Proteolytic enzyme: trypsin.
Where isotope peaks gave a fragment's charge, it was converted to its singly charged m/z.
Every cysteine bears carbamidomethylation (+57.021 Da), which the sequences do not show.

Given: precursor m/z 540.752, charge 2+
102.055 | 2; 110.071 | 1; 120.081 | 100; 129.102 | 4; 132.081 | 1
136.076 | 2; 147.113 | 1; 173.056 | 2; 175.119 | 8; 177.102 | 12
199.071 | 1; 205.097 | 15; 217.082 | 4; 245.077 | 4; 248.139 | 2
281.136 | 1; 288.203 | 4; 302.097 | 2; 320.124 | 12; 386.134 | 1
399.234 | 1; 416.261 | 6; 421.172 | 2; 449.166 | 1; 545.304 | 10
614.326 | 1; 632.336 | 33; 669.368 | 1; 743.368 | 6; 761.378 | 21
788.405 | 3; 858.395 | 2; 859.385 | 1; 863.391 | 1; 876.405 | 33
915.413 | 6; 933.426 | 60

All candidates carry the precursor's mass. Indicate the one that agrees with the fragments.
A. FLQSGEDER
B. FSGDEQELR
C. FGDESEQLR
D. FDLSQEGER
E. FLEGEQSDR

C

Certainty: confident, 99%
Peak identities:
imm. E	102.055
imm. F	120.081
internal-GD	173.056
y1+	175.119
a2+	177.102
internal-ES-H2O	199.071
b2+	205.097
internal-ES	217.082
internal-DE	245.077
y2+	288.203
internal-GDE	302.097
b3+	320.124
y3-NH3+	399.234
y3+	416.261
a4+	421.172
b4+	449.166
y4+	545.304
y5-H2O+	614.326
y5+	632.336
y6-H2O+	743.368
y6+	761.378
y7-H2O+	858.395
y7-NH3+	859.385
y7+	876.405
y8-H2O+	915.413
y8+	933.426